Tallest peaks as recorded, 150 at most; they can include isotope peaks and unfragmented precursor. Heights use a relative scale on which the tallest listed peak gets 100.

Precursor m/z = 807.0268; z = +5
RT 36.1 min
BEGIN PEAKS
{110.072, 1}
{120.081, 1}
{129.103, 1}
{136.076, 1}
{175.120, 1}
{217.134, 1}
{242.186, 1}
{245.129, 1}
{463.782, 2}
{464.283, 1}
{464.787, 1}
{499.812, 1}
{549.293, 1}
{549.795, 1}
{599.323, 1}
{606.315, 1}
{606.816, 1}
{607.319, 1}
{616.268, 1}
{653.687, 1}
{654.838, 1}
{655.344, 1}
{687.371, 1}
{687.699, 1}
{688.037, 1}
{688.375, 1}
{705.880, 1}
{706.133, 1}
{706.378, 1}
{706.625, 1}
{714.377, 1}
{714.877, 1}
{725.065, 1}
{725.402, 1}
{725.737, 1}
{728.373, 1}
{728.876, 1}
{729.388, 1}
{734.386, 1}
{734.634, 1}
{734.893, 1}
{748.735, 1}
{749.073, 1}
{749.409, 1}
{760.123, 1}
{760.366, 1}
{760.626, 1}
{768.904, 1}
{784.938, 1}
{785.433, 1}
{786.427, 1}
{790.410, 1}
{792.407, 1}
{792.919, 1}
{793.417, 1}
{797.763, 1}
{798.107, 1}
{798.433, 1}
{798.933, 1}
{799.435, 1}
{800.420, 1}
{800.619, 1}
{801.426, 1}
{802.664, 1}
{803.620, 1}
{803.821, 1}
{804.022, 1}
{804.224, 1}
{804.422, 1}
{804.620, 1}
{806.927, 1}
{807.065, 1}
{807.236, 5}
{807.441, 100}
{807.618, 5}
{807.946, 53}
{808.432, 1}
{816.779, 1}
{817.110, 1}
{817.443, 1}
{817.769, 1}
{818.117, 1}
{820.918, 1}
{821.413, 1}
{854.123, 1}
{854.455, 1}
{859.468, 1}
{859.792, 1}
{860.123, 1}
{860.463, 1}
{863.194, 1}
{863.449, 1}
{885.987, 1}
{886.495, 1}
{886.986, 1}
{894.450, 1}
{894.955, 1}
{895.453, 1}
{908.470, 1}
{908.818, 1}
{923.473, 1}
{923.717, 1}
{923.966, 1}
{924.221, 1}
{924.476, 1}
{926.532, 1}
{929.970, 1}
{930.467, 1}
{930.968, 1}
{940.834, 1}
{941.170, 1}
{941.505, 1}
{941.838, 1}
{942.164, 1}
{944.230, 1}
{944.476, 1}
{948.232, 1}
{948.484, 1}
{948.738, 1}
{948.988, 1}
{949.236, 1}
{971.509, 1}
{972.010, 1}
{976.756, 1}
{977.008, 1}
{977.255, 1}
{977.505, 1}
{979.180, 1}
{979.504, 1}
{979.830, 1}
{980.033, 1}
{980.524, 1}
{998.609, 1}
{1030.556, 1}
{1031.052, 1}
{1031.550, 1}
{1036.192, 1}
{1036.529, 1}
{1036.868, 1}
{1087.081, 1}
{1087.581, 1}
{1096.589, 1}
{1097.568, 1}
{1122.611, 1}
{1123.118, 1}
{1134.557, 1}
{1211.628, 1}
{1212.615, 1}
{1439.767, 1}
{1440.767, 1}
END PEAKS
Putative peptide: KIVNETQFHNPFQGFALTSTPSEIRFDPLTGQRVR (confident, 99%)
Modifications: none | Chemical formula: C181H280N52O53 | Calculated monoisotopic mass: 4030.0813 Da | Matched intensity: 14% | Backbone bonds with an ion: 15 of 34 | Precursor neutral mass: 4030.098 Da | Residues whose order the peaks leave open: K1-I2, V3-H9, S19-T20, P21-R25, F26-D27, P28-V34
Peak labels: 175.120 y1, 463.782 y8 2+, 885.987 y15 2+, 980.033 y17 2+, 653.687 y17 3+, 1030.556 y18 2+, 687.371 y18 3+, 1087.081 y19 2+, 725.065 y19 3+, 1122.611 y20 2+, 748.735 y20 3+, 797.763 y21 3+, 816.779 y22 3+, 859.468 y23 3+, 908.470 y24 3+, 940.834 y25 3+, 242.186 b2, 1097.568 b9, 549.293 b9 2+, 1211.628 b10, 606.315 b10 2+, 654.838 b11 2+, 728.373 b12 2+, 792.407 b13 2+, 820.918 b14 2+, 894.450 b15 2+, 929.970 b16 2+, 948.484 b25 3+, 784.938 y13-H2O 2+, 971.509 y17-NH3 2+, 803.620 prec-NH3 5+, 217.134 internal PF-CO, 245.129 internal PF, 110.072 imm H, 120.081 imm F, 464.283 y8 2+ M+1, 464.787 y8 2+ M+2, 549.795 b9 2+ M+1, 606.816 b10 2+ M+1, 607.319 b10 2+ M+2, 655.344 b11 2+ M+1, 725.402 y19 3+ M+1, 725.737 y19 3+ M+2, 728.876 b12 2+ M+1, 749.073 y20 3+ M+1, 749.409 y20 3+ M+2, 785.433 y13-H2O 2+ M+1, 803.821 prec-NH3 5+ M+1, 804.022 prec-NH3 5+ M+2, 804.224 prec-NH3 5+ M+3, 817.110 y22 3+ M+1, 817.443 y22 3+ M+2, 821.413 b14 2+ M+1, 886.495 y15 2+ M+1, 894.955 b15 2+ M+1, 895.453 b15 2+ M+2, 930.467 b16 2+ M+1, 930.968 b16 2+ M+2, 941.170 y25 3+ M+1, 941.505 y25 3+ M+2, 941.838 y25 3+ M+3, 972.010 y17-NH3 2+ M+1, 1031.052 y18 2+ M+1, 1031.550 y18 2+ M+2, 1087.581 y19 2+ M+1, 1123.118 y20 2+ M+1

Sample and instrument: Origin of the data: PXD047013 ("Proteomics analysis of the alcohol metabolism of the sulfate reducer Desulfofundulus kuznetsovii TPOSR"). The biological material was derived from Desulfofundulus sp. TPOSR. Sample details: strain: TPOSR (DSM 110707); genome: GCF_011393055.1; material: cells; treatment: lactate (20 mM) as electron donor; time: mid-exponential phase. The sample was digested using trypsin. Fragment spectra were generated by HCD and measured on Orbitrap Exploris 480.